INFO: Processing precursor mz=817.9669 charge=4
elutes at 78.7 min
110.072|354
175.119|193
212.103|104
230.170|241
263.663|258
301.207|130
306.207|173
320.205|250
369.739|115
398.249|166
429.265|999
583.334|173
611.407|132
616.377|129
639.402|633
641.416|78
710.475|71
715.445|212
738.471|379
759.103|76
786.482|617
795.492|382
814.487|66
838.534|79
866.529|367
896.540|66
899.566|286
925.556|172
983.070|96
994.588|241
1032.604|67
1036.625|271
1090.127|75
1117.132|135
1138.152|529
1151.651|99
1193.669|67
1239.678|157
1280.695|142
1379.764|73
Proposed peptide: (+229.16)-AQPLVGAQPNVDK(+229.16)LVEDHLAVQSLIR
P(correct): 0.99
Formula: C140[13C]8H248N38[15N]2O42
Monoisotopic mass: 3267.8709 Da
Error: -9.9 ppm
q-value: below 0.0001
Species: Equus caballus
Observed mass: 3267.838 Da
Ion assignments: b2 = 429.265, b4 = 639.402, y7 = 786.482, y18²⁺ = 1138.152, b6 = 795.492, b5 = 738.471, b7 = 866.529, imm. H = 110.072, y8 = 899.566, y9 = 1036.625, whole tag = 230.170, b8 = 994.588, y6 = 715.445, y1 = 175.119, y14²⁺ = 925.556, y11 = 1280.695, b17²⁺ = 1117.132, a4 = 611.407, b1 = 301.207, y5 = 616.377, int(PN) = 212.103, y10 = 1151.651, y15²⁺ = 983.070, a7 = 838.534, y18³⁺ = 759.103, y12 = 1379.764, a5 = 710.475, y16²⁺ = 1032.604, y19-NH3²⁺ = 1193.669, int(PNVDK(+229.16)L) = 896.540

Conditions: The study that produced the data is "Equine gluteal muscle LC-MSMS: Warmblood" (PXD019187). Species: Equus caballus. The study asks which molecular changes drive myofibrillar myopathy (MFM) in Warmblood horses. Gluteus medius biopsies from 5 MFM and 4 control Warmblood horses were profiled by TMT10 quantitative proteomics alongside a separate mRNA-seq dataset. Sample details: strain: Warmblood; material: gluteus medius muscle; mixed groups: myofibrillar myopathy and control horses in one TMT10 set; extract: RIPA buffer protein extract, tryptic peptides. Protease used: trypsin. Data were collected on Q Exactive HF.